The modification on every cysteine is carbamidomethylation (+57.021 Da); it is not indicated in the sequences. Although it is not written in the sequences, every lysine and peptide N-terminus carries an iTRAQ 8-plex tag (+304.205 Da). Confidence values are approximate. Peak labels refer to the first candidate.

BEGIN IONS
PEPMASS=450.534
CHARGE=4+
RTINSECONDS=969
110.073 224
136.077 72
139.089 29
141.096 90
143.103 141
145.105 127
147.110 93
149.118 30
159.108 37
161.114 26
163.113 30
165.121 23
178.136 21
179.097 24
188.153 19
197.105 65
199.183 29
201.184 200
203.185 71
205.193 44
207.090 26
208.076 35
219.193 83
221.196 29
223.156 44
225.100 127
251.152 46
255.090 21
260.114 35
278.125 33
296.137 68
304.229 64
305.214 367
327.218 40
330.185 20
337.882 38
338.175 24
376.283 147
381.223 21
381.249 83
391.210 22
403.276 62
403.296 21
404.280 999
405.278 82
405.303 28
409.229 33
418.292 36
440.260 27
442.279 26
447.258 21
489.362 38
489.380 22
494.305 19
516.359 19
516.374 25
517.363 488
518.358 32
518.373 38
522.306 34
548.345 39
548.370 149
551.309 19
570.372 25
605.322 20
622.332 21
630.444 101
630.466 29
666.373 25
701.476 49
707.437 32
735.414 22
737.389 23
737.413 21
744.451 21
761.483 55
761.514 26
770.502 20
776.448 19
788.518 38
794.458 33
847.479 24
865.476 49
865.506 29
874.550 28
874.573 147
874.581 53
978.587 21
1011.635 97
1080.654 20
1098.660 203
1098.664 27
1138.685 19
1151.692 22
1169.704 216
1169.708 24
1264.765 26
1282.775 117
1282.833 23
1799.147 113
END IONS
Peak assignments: 110.073: imm. H | 223.156: int. HL-CO | 251.152: int. HL | 278.125: int. ASH-H2O | 296.137: int. ASH | 305.214: intact tag | 337.882: y6+++ | 376.283: a1 | 381.249: y4++ | 404.280: b1 | 517.363: b2 | 548.345: b8++ | 548.370: y2 | 630.444: b3 | 701.476: b4 | 761.483: y4 | 770.502: b5-H2O | 788.518: b5 | 874.581: y5 | 1011.635: y6 | 1080.654: y7-H2O | 1098.664: y7 | 1151.692: y8-H2O | 1169.704: y8 | 1264.765: y9-H2O | 1282.775: y9 | 1799.147: precursor
Peptide call: VILASHLGRPK 0.99
Intensity explained: 54%; Cleavages seen: 9 of 10; Residues the ladder does not order: P10-K11

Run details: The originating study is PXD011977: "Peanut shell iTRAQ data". The sample was obtained from Arachis hypogaea. Sample details: run type: fraction series; material: shell; extract: high-pH reversed-phase peptide fraction; itraq channels: mixed treatment conditions. Digest: trypsin. The spectra were recorded on TripleTOF 5600.